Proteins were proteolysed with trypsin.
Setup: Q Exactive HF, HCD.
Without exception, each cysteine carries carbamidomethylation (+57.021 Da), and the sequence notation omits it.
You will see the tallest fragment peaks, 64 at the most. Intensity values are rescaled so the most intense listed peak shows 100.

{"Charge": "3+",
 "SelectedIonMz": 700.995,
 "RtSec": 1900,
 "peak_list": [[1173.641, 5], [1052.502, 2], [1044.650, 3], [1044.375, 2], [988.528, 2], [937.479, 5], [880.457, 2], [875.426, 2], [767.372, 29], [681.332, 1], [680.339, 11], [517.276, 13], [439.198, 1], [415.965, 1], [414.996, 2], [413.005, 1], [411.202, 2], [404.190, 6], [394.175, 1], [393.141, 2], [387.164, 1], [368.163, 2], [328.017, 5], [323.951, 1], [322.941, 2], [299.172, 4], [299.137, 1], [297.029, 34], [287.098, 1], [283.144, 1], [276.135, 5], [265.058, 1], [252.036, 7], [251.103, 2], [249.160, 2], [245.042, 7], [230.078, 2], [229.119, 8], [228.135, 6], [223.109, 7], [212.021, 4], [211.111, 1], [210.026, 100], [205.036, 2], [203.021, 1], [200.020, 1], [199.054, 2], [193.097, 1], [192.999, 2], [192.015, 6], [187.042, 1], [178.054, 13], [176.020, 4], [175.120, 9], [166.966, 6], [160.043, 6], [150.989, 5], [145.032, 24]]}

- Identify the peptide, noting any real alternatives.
    AGFYLGYYNDGLSYLNDR (confidence 0.99)

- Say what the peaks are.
  y6: 767.372
y4: 517.276
y5: 680.339
y1: 175.120
y3: 404.190
b3: 276.135
y8: 937.479
a4: 411.202
y7: 880.457
y9: 1052.502
internal-YND: 393.141
internal-GFY: 368.163
y3-NH3: 387.164
b4: 439.198
internal-NDG: 287.098

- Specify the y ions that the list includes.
  y1, y3, y4, y5, y6, y7, y8 and y9.